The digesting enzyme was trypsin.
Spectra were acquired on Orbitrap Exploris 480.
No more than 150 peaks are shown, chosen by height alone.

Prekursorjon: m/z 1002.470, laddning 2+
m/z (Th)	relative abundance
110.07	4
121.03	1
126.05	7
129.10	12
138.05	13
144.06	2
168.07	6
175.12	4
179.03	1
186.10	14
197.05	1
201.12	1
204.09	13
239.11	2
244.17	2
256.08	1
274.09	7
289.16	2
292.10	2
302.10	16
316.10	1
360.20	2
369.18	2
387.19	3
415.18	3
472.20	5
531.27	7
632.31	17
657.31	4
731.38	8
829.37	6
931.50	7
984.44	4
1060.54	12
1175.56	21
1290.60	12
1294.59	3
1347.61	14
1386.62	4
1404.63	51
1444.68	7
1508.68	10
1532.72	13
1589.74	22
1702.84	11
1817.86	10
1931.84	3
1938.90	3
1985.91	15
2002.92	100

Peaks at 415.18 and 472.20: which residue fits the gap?
Observed 57.02, residue mass 57.02, matched to glycine (G).

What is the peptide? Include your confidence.
ADDLGKGGN(+0.98)DESLVTGNAGGR
Confidence: almost certain

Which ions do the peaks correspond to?
y15 (1404.63) | y17 (1589.74) | y12 (1175.56) | y7 (632.31) | b3 (302.10) | y14 (1347.61) | y16 (1532.72) | y13 (1290.60) | y11 (1060.54) | y18 (1702.84) | y19 (1817.86) | y8 (731.38) | y6 (531.27) | y10 (931.50) | b9 (829.37) | b5 (472.20) | b7 (657.31) | y15-H2O (1386.62) | y1 (175.12) | b4 (415.18) | a4 (387.19) | y3 (289.16) | y4 (360.20) | int(SL) (201.12)

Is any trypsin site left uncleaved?
Missed cleavages: 1; C-terminal to K6.